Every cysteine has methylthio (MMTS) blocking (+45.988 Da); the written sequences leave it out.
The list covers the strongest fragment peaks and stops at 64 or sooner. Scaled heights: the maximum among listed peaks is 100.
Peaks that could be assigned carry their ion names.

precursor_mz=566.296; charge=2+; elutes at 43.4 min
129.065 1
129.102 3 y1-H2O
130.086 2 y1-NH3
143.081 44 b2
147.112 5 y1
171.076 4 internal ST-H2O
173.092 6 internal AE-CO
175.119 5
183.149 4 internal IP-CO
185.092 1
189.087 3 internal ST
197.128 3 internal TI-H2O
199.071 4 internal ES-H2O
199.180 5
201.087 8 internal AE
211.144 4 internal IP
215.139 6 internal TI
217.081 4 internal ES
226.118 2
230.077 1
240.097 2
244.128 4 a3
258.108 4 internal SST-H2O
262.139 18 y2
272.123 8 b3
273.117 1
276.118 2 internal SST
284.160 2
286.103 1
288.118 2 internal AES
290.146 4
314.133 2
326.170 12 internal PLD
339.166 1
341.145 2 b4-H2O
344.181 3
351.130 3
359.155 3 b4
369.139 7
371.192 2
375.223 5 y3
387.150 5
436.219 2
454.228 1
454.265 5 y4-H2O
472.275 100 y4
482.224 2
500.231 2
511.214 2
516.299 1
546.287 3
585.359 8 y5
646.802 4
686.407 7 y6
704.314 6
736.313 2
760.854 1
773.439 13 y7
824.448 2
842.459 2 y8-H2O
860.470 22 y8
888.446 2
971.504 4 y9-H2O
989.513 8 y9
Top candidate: AAESSTIPLDK, probability 99%
Modifications: none | Bond coverage: 9 of 10 | Protein: Uncharacterized protein (AXG93_4360s1130, A0A176W1C0) | Species: Marchantia polymorpha | Order not fixed by the main ion series: none

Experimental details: Sample species: Marchantia polymorpha. Digested with trypsin. Fragmentation by HCD; spectra measured on Orbitrap Exploris 480.